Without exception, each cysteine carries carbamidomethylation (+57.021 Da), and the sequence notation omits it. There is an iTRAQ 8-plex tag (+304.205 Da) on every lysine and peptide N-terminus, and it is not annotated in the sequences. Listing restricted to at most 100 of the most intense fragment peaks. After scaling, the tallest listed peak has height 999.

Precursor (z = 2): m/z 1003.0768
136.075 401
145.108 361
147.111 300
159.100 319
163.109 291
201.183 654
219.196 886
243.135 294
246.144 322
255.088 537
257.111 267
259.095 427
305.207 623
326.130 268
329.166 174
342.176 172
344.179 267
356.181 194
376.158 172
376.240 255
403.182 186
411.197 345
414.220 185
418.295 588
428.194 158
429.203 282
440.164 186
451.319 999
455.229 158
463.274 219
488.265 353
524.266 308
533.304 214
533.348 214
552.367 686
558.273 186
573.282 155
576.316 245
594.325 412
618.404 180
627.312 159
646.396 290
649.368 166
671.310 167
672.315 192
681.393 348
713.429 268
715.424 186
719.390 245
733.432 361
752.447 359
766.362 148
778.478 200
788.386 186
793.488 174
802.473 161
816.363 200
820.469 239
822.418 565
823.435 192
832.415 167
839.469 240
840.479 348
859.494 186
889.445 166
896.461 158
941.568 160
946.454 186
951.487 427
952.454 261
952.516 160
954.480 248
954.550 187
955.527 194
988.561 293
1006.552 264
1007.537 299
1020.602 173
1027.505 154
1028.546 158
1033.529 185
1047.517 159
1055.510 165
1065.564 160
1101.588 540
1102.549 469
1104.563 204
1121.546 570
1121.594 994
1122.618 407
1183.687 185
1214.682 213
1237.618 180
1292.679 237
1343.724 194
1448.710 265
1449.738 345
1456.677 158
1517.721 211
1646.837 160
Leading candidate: ASMLDEIIDYVK, 90%
PTMs: only the fixed ones | Chemical formula: C76[13C]14H149N19[15N]2O27S | Monoisotopic mass: 2004.1063 Da | Error: +16.3 ppm | Bonds covered: 7 of 11 | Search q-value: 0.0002 | Measured neutral mass: 2004.139 Da | Residues the ladder does not order: A1-S2, L4-D5, I8-D9, Y10-V11
Fragment ions: imm(Y) at 136.075; y1 at 451.319; b2 at 463.274; b3-H2O at 576.316; b3 at 594.325; b5 at 822.418; y5 at 941.568; b6 at 951.487; y7 at 1183.687; b9 at 1292.679

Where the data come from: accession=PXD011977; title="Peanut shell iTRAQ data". The biological source of the sample is Arachis hypogaea. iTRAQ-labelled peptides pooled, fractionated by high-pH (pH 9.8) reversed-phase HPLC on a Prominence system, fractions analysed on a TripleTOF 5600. Sample conditions: run type: fraction series; material: shell; extract: high-pH reversed-phase peptide fraction; itraq channels: mixed treatment conditions. Digestion enzyme: trypsin. For these measurements the instrument was TripleTOF 5600.